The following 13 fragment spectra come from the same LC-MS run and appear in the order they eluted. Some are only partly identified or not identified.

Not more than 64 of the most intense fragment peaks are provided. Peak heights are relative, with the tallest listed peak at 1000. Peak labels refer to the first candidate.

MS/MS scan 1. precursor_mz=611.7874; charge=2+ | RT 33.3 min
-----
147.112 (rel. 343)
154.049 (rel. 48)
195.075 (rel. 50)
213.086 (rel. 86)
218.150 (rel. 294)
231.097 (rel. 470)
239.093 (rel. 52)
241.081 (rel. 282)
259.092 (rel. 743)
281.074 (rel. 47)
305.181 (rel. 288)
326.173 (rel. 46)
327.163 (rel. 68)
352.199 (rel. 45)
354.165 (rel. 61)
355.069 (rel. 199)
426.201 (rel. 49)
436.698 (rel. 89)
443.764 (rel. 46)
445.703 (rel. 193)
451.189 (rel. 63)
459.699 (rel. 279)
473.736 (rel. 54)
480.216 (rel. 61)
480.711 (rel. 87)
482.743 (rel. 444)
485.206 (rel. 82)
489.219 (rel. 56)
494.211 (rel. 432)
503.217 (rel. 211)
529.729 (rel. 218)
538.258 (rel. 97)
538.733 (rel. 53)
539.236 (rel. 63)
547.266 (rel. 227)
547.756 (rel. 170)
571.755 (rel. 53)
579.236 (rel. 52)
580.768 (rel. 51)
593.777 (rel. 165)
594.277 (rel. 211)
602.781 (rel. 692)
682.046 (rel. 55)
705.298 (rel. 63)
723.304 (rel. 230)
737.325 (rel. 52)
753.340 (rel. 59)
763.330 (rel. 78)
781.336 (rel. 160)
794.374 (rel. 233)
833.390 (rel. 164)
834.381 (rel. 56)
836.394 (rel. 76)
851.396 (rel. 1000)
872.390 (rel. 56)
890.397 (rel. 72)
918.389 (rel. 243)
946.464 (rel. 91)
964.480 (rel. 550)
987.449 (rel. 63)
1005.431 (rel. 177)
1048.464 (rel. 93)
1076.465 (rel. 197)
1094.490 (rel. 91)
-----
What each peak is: none made
First choice: no reliable match

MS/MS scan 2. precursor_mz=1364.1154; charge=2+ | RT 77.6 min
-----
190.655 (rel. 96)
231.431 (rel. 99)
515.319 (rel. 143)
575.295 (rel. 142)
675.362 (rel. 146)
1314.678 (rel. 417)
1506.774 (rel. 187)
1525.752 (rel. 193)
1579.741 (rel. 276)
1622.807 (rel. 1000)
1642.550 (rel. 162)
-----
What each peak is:
675.362 y6+
1314.678 y12+
1525.752 y14+
1622.807 y15+
First choice: SEENNSQNSNPPNPENGEIASEIQK via the M+1 peak - about even, 60%

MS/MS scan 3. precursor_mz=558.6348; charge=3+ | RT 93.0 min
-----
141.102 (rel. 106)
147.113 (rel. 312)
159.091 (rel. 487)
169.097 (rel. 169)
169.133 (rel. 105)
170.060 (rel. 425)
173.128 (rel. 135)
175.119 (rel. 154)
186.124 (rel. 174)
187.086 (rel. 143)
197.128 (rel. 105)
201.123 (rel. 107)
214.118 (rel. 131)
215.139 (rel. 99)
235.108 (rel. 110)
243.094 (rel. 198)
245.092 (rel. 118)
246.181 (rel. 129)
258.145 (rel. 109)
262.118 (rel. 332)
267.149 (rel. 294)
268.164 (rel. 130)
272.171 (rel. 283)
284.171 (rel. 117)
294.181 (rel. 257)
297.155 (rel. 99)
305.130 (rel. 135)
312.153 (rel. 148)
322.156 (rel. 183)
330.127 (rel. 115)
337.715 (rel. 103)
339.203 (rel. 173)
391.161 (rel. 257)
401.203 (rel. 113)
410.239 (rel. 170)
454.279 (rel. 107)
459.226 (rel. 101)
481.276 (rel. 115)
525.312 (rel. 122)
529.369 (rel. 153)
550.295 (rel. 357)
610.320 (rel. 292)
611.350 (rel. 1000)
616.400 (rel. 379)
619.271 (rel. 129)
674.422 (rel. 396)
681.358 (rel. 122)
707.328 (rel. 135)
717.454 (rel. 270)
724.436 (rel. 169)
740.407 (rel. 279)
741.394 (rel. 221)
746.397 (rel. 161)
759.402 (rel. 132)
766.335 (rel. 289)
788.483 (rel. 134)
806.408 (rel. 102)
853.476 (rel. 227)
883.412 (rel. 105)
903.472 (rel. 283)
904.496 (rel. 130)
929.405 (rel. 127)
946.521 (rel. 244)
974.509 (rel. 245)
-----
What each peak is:
147.113 y1+
246.181 y2+
529.369 y5+
616.400 y6+
717.454 y7+
788.483 y8+
169.097 b2+
268.164 b3+
339.203 b4+
410.239 b5+
481.276 b6+
610.320 b7+
681.358 b8+
883.412 b10+
141.102 a2+
214.118 int AAA
258.145 int SGL
First choice: APVAAAEASDATSGLIVK via the M+3 peak - highly likely, 90%
Modified residues: none | From protein: Outer membrane protein assembly factor BamA (B9G79_11370, A0A1Z3N9I4) | Location: 34-51

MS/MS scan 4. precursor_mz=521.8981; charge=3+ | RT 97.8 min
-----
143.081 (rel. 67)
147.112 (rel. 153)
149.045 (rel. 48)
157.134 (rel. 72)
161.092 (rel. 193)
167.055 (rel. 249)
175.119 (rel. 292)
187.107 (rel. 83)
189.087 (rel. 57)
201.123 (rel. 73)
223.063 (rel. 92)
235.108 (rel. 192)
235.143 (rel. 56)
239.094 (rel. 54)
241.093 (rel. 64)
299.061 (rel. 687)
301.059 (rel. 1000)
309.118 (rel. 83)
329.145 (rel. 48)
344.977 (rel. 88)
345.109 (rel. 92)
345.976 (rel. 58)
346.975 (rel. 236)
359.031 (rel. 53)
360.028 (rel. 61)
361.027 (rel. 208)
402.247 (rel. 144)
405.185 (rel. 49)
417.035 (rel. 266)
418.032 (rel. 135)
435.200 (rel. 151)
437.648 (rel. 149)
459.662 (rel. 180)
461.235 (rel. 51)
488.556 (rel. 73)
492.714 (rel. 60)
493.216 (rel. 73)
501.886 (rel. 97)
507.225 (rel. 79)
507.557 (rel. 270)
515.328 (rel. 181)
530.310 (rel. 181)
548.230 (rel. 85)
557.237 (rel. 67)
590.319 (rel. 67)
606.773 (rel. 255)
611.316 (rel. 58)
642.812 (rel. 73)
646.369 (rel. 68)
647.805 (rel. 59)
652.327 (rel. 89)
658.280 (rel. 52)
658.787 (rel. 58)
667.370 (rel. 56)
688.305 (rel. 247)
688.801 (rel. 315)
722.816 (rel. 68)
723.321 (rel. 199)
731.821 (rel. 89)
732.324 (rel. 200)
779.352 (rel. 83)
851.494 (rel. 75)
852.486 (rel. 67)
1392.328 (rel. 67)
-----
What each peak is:
175.119 y1+
402.247 y3+
515.328 y4+
646.369 y5+
492.714 y8++
557.237 y9++
606.773 y10++
688.305 y11++
731.821 y12++
189.087 b2+
548.230 y9-H2O++
722.816 y12-H2O++
161.092 a2+
493.216 y8++ iso1
688.801 y11++ iso1
First choice: TSYVEDANMLQVR + a calcium ion in place of two protons (+37.947 Da) (site open) - highly likely, 90%
From protein: Large ribosomal subunit protein bL35 (rpmI, Q6MMK4) | Location: 46-58

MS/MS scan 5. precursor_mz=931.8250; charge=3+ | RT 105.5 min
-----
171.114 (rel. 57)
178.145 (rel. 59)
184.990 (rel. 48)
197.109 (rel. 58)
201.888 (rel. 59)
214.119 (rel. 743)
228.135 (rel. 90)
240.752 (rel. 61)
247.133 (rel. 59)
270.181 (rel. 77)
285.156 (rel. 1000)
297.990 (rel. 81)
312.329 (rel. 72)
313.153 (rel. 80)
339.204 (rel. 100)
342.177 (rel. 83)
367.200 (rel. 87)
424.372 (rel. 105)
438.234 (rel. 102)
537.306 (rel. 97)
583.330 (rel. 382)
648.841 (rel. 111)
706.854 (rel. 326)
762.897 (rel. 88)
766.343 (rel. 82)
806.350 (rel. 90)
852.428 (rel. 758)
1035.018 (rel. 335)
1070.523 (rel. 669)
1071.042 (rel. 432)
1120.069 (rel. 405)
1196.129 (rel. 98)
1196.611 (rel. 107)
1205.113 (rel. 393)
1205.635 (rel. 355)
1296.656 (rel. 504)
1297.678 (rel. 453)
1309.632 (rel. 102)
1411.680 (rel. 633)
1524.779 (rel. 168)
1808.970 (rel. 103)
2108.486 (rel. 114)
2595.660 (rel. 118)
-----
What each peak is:
583.330 y5+
852.428 y8+
1296.656 y13+
648.841 y13++
1411.680 y14+
1524.779 y15+
762.897 y15++
1035.018 y20++
1070.523 y21++
1120.069 y22++
1205.113 y24++
214.119 b2+
285.156 b3+
1196.129 y24-H2O++
1196.611 y24-NH3++
367.200 b4-NH3+
537.306 b6-NH3+
171.114 int AV
228.135 int NL
270.181 int VGL
342.177 int NAVG
First choice: VNAVGLVASTENLIN[Deamidated]GSATKPGDVHTAR via the M+1 peak - highly likely, 90%
Modified residues: deamidation on N15 | From protein: Probable cytosol aminopeptidase (pepA, Q6MH10) | Location: 309-336

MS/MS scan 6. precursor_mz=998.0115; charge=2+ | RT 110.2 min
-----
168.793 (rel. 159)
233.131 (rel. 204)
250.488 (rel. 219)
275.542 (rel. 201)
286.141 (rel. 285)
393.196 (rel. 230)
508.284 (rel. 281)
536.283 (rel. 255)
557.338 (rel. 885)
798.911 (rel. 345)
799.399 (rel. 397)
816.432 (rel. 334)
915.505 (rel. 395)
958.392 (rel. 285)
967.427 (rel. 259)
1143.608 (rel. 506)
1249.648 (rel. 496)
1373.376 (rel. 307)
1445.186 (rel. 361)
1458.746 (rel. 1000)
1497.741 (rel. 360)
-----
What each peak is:
557.338 y5+
816.432 y8+
915.505 y9+
1143.608 y11+
1458.746 y14+
286.141 b3+
536.283 b5+
799.399 y8-NH3+
First choice: DGILHSEVIDVSGDSPVVR via the M+1 peak - highly likely, 90%
Modified residues: none | From protein: Putative lipoprotein (Bd0296, Q6MR05) | Location: 998-1016

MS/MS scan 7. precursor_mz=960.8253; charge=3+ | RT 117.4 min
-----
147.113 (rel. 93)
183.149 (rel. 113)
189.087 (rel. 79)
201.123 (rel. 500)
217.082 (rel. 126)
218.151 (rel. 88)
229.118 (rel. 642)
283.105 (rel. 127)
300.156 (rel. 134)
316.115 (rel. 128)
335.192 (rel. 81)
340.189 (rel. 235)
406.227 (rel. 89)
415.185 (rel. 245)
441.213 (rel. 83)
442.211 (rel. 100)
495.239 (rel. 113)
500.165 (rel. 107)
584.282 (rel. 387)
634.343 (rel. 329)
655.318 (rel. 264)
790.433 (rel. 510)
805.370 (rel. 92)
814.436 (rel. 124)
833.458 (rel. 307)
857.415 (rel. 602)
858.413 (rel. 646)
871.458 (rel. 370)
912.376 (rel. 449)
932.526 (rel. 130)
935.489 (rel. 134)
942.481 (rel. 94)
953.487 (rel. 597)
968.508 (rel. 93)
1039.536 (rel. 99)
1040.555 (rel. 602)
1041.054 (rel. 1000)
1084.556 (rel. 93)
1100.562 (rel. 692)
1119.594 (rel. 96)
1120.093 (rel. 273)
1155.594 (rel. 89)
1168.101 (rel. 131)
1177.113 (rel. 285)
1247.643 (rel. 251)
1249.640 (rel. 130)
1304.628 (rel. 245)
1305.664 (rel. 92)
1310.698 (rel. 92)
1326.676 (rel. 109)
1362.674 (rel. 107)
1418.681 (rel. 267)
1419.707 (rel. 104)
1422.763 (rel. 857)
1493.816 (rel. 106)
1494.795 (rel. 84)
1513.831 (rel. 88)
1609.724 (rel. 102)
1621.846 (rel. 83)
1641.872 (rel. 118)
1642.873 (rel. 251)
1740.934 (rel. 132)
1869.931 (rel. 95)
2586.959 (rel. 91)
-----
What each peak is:
147.113 y1+
218.151 y2+
833.458 y8+
932.526 y9+
1310.698 y12+
1641.872 y15+
1740.934 y16+
935.489 y17++
1040.555 y19++
1119.594 y21++
1177.113 y22++
1326.676 y25++
229.118 b2+
300.156 b3+
415.185 b4+
1494.795 y14-H2O+
1168.101 y22-H2O++
201.123 a2+
316.115 int EAD
340.189 int PIE
1041.054 y19++ iso1
First choice: VEADLN[Deamidated]GTPIEVETTSYKVGMVNTLAK - highly likely, 90%
Modified residues: deamidation on N6 | Mass error: +2.3 ppm | From protein: Major outer membrane protein (Bd0427, Q6MQN4) | Location: 216-242

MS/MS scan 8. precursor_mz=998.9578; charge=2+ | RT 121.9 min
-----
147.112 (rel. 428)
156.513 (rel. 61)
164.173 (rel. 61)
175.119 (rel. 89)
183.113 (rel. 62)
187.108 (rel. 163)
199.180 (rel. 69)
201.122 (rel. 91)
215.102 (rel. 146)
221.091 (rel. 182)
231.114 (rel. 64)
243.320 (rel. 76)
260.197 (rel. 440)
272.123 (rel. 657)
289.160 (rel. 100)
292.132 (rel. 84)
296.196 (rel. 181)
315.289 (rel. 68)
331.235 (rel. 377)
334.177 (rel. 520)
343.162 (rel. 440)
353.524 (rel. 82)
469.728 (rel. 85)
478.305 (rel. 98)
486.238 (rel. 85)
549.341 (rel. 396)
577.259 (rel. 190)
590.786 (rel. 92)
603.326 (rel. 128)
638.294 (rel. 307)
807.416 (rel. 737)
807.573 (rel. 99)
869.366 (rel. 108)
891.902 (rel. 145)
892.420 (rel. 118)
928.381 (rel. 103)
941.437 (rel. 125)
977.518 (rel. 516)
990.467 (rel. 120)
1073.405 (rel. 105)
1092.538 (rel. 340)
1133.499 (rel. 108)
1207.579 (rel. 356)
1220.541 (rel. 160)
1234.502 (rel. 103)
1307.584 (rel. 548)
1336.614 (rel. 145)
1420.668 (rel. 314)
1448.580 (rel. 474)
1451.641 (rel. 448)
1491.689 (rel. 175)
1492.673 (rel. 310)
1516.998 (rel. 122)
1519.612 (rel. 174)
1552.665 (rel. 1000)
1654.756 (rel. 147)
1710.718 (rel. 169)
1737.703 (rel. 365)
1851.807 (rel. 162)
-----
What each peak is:
147.112 y1+
260.197 y2+
331.235 y3+
478.305 y4+
549.341 y5+
1220.541 y12+
1307.584 y13+
1420.668 y14+
1491.689 y15+
1654.756 y16+
891.902 y18++
941.437 y19++
215.102 b2+
272.123 b3+
343.162 b4+
577.259 b6+
1448.580 b15+
1519.612 b16+
1737.703 b18+
187.108 a2+
183.113 int LS-H2O
201.122 int LS
First choice: DVGAYALSESSSGSDAFALK and a sodium ion in place of a proton (+21.982 Da), position not fixed by the fragments - highly likely, 90%
From protein: Short/branched chain specific acyl-CoA dehydrogenase, mitochondrial (Bd1973, Q6MLN4) | Location: 127-146

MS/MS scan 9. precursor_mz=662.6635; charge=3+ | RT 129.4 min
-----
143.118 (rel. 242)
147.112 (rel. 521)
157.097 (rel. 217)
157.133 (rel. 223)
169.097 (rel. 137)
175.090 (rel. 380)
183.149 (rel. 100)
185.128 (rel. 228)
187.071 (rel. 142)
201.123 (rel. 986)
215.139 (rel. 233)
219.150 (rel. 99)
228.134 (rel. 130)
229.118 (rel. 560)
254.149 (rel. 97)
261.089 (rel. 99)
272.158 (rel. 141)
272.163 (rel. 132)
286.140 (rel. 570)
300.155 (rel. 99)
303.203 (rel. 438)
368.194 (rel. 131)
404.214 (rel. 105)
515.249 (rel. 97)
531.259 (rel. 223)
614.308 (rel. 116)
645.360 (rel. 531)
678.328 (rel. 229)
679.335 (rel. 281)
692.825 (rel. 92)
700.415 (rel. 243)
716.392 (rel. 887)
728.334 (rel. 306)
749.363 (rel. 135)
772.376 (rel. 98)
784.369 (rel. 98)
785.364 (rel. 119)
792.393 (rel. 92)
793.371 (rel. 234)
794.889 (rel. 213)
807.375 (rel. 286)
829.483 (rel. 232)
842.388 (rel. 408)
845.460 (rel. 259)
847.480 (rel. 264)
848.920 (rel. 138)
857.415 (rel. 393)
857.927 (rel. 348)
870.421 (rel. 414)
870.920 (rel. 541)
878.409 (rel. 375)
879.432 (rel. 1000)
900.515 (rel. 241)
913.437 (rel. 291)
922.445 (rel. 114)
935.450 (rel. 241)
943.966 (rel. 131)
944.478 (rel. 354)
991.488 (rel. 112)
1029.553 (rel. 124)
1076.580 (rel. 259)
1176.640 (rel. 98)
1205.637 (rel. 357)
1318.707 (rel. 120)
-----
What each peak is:
147.112 y1+
303.203 y3+
679.335 y12++
879.432 y16++
943.966 y17++
229.118 b2+
286.140 b3+
785.364 y14-H2O++
870.421 y16-H2O++
870.920 y16-NH3++
935.450 y17-NH3++
201.123 a2+
254.149 int GIT-H2O
272.158 int GIT
300.155 int EGI
First choice: VEGITEQFVTLEIADGVK, carrying a calcium ion in place of two protons (+37.947 Da) at an undetermined site - less likely, 25%

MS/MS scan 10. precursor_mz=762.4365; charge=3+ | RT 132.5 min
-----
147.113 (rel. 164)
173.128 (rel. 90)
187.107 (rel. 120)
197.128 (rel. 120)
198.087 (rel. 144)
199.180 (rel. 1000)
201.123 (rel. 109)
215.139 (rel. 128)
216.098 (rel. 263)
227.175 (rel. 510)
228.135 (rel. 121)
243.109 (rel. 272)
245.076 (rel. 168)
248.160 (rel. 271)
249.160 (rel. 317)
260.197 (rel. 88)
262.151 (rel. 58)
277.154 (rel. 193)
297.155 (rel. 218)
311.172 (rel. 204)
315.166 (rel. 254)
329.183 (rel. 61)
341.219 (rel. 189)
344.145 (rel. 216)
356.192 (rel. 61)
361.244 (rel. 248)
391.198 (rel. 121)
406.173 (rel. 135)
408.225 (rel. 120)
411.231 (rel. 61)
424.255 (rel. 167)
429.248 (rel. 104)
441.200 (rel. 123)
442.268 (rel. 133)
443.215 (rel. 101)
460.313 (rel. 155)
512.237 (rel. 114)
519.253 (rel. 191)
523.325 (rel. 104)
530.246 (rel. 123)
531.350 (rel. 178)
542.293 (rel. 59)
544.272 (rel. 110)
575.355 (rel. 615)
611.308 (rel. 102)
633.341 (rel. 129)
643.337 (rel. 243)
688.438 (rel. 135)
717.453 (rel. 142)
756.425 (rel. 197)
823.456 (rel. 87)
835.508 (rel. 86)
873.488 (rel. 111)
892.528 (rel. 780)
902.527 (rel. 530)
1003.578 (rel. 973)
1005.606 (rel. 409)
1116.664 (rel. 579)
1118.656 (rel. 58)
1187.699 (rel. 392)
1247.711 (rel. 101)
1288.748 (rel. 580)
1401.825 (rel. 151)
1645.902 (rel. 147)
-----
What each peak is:
147.113 y1+
248.160 y2+
361.244 y3+
460.313 y4+
531.350 y5+
717.453 y6+
902.527 y8+
1003.578 y9+
1116.664 y10+
1187.699 y11+
1288.748 y12+
1401.825 y13+
1645.902 y15+
823.456 y15++
227.175 b2+
341.219 b3+
442.268 b4+
424.255 b4-H2O+
523.325 b5-H2O+
199.180 a2+
173.128 int TV-CO
197.128 int IT-H2O
198.087 int NT-H2O
201.123 int TV
215.139 int IT
216.098 int NT
228.135 int LN
245.076 int DE
311.172 int LNT-H2O
315.166 int QK[Carboxymethyl]
329.183 int LNT
344.145 int VDE
443.215 int VVDE
First choice: ILNTVVDEITAITGQK[Carboxymethyl]AVITK - more likely than not, 75%

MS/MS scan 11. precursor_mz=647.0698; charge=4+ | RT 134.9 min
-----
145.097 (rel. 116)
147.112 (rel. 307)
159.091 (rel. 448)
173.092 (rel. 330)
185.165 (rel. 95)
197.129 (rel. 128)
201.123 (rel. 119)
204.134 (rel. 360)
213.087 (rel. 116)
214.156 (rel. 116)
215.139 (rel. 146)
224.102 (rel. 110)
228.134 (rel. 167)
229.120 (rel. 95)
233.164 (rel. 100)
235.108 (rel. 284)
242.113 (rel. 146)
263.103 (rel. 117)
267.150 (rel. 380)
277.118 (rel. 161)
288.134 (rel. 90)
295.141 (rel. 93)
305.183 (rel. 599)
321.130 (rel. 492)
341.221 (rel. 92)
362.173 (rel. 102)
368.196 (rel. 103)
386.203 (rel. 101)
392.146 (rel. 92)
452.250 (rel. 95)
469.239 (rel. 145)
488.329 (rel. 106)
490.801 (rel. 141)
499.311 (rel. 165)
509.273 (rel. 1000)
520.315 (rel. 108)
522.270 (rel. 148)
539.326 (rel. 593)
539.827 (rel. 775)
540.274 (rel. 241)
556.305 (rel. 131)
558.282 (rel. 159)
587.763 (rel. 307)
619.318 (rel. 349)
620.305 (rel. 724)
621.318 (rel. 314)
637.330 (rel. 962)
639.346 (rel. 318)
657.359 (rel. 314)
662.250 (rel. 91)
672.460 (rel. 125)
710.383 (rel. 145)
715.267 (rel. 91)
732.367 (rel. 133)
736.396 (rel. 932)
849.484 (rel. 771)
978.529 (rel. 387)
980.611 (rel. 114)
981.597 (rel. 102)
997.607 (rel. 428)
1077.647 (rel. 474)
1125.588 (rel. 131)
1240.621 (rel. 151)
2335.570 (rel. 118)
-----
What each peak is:
147.112 y1+
204.134 y2+
305.183 y3+
452.250 y4+
509.273 y5+
637.330 y6+
736.396 y7+
849.484 y8+
978.529 y9+
1125.588 y10+
1240.621 y11+
173.092 b2+
558.282 b7+
657.359 b8+
619.318 y6-H2O+
620.305 y6-NH3+
242.113 b3-H2O+
469.239 b6-H2O+
540.274 b7-H2O+
639.346 b8-H2O+
710.383 b9-H2O+
145.097 a2+
228.134 int VQ
235.108 int DF-CO
263.103 int DF
277.118 int FE
288.134 int TW
341.221 int LVQ
392.146 int DFE
159.091 immonium W
First choice: ATSAGVAVAASN[Deamidated]GTWDFELVQGFTGK - highly likely, 85%
Modified residues: deamidation on N12 | Mass error: +2.1 ppm | From protein: Major outer membrane protein (Bd0427, Q6MQN4) | Location: 150-175

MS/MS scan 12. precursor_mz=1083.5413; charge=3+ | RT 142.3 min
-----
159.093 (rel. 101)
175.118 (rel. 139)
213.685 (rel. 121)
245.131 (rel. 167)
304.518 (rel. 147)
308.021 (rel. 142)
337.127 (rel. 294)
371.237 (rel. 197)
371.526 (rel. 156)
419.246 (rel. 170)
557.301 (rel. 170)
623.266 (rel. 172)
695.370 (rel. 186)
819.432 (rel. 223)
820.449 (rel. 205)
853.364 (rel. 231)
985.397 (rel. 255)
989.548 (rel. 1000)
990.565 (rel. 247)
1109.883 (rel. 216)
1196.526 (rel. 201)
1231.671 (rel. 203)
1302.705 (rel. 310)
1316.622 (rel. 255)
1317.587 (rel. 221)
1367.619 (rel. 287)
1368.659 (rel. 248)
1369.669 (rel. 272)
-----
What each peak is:
175.118 y1+
419.246 y3+
819.432 y7+
989.548 y9+
1231.671 y11+
1302.705 y12+
853.364 b8+
First choice: LHMDNGGQMLVTLAGAM[Oxidation]STAELGLSLAEMIR via the M+2 peak - less likely, 35%; else LHMDNGGQM[Oxidation]LVTLAGAMSTAELGLSLAEMIR via the M+2 peak - less likely, 20%
The peaks do not settle the modification site.

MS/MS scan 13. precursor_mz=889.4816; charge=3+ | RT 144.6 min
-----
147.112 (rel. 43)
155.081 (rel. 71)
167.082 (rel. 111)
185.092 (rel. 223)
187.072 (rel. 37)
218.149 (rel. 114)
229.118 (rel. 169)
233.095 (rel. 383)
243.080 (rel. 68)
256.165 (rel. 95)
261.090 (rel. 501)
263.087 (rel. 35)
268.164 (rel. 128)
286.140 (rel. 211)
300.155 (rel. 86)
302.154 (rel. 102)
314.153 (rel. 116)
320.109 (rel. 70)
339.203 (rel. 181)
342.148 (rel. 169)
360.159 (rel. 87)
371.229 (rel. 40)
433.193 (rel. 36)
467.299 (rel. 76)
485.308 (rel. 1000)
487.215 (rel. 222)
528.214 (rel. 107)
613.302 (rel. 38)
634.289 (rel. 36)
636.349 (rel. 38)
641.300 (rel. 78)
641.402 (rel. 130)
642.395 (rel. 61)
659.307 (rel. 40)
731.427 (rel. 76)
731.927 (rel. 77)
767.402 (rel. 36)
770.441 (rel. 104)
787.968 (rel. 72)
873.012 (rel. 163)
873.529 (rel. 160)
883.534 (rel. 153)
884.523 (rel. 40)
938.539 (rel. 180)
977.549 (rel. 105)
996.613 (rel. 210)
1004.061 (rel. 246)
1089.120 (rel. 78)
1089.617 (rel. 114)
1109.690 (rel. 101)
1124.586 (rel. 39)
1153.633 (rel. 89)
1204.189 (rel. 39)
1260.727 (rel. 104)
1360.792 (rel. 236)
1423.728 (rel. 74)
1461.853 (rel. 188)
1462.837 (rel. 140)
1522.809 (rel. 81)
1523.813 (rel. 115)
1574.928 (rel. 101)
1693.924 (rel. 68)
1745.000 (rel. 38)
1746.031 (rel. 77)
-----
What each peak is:
147.112 y1+
218.149 y2+
485.308 y5+
641.402 y7+
770.441 y8+
883.534 y9+
996.613 y10+
1109.690 y11+
1360.792 y14+
1461.853 y15+
731.427 y15++
1574.928 y16+
787.968 y16++
873.012 y18++
938.539 y19++
1004.061 y20++
1089.120 y22++
1153.633 y23++
261.090 b2+
360.159 b3+
659.307 b6+
371.229 y4-NH3+
243.080 b2-H2O+
342.148 b3-H2O+
528.214 b5-H2O+
641.300 b6-H2O+
233.095 a2+
155.081 int PG
187.072 int EG
229.118 int VE
263.087 int MM
268.164 int PGL
286.140 int VEG
300.155 int EGI
302.154 int GIM
320.109 int MMG
339.203 int PGLA
433.193 int GIMM
731.927 y15++ iso1
1089.617 y22++ iso1
First choice: EMVEGIMMGLLTGGHILLEGVPGLAK via the M+1 peak - highly likely, 90%
Modified residues: none

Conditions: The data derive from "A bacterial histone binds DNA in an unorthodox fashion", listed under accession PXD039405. Sample conditions: organism: Bdellovibrio bacteriovorus; material: cells; extract: whole cell extract; method: Q Exactive, HCD, 120 min gradient. The protease here was trypsin. Fragment ions were generated by HCD.